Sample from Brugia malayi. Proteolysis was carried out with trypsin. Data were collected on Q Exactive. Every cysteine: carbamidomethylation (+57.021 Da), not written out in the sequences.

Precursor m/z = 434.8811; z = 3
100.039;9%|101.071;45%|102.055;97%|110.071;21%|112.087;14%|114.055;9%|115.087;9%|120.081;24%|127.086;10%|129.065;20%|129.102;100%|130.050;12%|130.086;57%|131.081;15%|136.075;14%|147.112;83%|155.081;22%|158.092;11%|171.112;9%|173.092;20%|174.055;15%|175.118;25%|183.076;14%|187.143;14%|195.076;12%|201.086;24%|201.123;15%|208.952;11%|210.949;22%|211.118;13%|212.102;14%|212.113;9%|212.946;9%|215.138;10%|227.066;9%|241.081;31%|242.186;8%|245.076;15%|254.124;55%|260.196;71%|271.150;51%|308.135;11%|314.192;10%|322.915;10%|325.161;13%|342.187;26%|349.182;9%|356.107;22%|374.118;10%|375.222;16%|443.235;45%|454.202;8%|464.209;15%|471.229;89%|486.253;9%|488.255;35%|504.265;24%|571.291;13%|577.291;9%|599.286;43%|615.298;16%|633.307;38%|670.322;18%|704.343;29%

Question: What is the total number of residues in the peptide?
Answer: Residue count: 11.

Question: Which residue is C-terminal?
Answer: Lysine (K)

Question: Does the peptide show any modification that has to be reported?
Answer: No, none to report.

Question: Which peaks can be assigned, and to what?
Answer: 147.11: y1+; 260.20: y2+; 375.22: y3+; 504.27: y4+; 633.31: y5+; 704.34: y6+; 271.15: b2+; 342.19: b3+; 471.23: b4+; 599.29: b5+; 670.32: b6+; 129.10: y1-H2O+; 130.09: y1-NH3+; 242.19: y2-H2O+; 486.25: y4-H2O+; 615.30: y5-H2O+; 254.12: b2-NH3+; 325.16: b3-NH3+; 454.20: b4-NH3+; 314.19: a3+; 443.24: a4+; 571.29: a5+; 173.09: int(AE-CO); 183.08: int(AE-H2O); 201.09: int(AE); 227.07: int(ED-H2O); 245.08: int(ED); 356.11: int(EED-H2O); 374.12: int(EED); 101.07: Imm-Q; 102.06: Imm-E; 112.09: Imm-R-NH3

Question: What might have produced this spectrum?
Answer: NRAEQAEEDLK 99%